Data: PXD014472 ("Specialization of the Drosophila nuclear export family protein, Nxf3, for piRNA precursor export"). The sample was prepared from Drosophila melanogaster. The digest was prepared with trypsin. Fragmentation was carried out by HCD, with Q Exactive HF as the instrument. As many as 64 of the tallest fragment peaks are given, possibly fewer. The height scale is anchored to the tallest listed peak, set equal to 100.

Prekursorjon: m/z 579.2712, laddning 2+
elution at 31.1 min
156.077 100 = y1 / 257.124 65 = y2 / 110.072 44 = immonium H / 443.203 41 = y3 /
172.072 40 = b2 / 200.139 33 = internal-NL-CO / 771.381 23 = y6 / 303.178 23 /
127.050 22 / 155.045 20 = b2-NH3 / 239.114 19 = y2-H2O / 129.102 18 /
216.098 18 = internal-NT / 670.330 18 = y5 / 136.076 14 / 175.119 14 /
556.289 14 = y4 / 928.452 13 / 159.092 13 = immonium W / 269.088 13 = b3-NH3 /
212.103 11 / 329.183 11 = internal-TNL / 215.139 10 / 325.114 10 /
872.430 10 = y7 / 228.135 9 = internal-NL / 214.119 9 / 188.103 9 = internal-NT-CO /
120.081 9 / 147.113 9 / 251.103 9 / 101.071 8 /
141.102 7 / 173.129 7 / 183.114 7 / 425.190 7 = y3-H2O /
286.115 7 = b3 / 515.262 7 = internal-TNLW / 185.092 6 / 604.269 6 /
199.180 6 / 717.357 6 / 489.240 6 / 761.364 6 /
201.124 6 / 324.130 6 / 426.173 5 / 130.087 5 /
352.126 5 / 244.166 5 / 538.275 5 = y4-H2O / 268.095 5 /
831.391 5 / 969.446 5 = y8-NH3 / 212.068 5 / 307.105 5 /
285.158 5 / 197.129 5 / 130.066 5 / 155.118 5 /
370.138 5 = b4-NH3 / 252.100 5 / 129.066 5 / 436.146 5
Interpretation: GNNTTNLWTH
Confidence: 99%
Mods: none | Elemental formula: C49H72N16O17 | Calculated mass: 1156.5261 Da | Bond coverage: 8 of 9 | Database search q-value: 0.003 | From protein: Boundary element associated factor (BEAF-32, Q94513) | Protein positions: 43-52 | Measured neutral mass: 1156.528 Da | Peptide ends: one end was not made by the enzyme | Order taken from the database: G1-N2